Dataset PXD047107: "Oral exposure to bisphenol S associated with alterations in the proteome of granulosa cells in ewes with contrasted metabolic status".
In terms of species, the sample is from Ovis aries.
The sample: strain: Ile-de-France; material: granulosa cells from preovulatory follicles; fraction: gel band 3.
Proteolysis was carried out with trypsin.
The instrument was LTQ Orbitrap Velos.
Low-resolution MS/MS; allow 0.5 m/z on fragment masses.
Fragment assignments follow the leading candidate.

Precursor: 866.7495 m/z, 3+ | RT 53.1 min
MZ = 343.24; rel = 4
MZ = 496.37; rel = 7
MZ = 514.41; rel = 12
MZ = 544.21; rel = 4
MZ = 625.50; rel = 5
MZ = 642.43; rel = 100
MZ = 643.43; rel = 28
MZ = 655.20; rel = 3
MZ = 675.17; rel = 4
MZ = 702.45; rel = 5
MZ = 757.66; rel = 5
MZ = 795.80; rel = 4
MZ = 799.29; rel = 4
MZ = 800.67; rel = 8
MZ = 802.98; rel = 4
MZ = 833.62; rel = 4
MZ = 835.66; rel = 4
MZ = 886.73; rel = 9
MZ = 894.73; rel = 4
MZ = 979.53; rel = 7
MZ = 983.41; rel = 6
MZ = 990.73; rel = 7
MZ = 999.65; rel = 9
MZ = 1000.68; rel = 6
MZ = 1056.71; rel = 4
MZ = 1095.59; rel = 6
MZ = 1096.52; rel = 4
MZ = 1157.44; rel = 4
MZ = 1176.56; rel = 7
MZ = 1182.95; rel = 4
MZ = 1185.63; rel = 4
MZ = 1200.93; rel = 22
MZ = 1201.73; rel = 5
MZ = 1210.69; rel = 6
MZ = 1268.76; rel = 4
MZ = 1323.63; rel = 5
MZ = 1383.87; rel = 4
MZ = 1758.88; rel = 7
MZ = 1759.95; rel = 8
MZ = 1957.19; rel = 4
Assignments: 642.43 y5, 757.66 y6, 886.73 y7, 544.21 y9++, 983.41 y17++, 1157.44 y20++, 1200.93 y21++, 1268.76 b12, 1383.87 b13, 1957.19 b18, 625.50 y5-NH3, 999.65 y8 or b9, 643.43 y5 13C
Top hit: VVSSNFIDHGPDDESLEDPRLEK, probability 99%
Monoisotopic mass: 2597.2245 Da
Mass error: +0.8 ppm
Share of listed intensity explained: 58%
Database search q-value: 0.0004